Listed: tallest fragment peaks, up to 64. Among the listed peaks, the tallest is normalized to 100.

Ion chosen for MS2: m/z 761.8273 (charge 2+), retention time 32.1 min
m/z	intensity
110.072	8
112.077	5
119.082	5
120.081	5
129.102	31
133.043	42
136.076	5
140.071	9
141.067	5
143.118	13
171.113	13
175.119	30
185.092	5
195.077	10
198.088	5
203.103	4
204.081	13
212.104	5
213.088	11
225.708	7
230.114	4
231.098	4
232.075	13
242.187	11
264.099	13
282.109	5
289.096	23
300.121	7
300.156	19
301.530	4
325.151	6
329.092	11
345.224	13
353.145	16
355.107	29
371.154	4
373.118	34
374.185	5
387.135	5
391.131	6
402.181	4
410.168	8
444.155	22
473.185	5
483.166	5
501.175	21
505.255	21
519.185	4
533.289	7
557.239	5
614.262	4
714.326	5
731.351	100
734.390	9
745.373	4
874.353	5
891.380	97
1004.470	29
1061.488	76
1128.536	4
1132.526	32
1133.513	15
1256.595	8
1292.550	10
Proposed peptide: ETC[Carbamidomethyl]AGLC[Carbamidomethyl]PEC[Carbamidomethyl]GIR, probability 99%
Elemental formula: C59H99N19O22S3; Calculated monoisotopic mass: 1521.6374 Da; Mass error: +1.7 ppm; Intensity explained: 69%; Backbone bonds with an ion: 9 of 12
Peak labels:
* 175.119 = y(1)
* 345.224 = y(3)
* 505.255 = y(4)
* 731.351 = y(6)
* 891.380 = y(7)
* 1004.470 = y(8)
* 1061.488 = y(9)
* 1132.526 = y(10)
* 1292.550 = y(11)
* 231.098 = b(2)
* 391.131 = b(3)
* 519.185 = b(5)
* 714.326 = y(6)-NH3
* 874.353 = y(7)-NH3
* 213.088 = b(2)-H2O
* 373.118 = b(3)-H2O
* 444.155 = b(4)-H2O
* 501.175 = b(5)-H2O
* 614.262 = b(6)-H2O
* 203.103 = a(2)
* 143.118 = internal-GL-CO
* 171.113 = internal-GL
* 204.081 = internal-C[Carbamidomethyl]A-CO
* 232.075 = internal-C[Carbamidomethyl]A
* 289.096 = internal-C[Carbamidomethyl]AG
* 387.135 = internal-C[Carbamidomethyl]PE
* 402.181 = internal-C[Carbamidomethyl]AGL
* 557.239 = internal-PEC[Carbamidomethyl]GI
* 133.043 = C(cam) immonium

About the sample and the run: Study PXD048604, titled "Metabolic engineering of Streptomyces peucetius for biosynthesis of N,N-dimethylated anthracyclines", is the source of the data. Material from Streptomyces peucetius subsp. caesius was analysed. Digestion enzyme: trypsin. MS2 spectra: HCD, acquired on Q Exactive HF.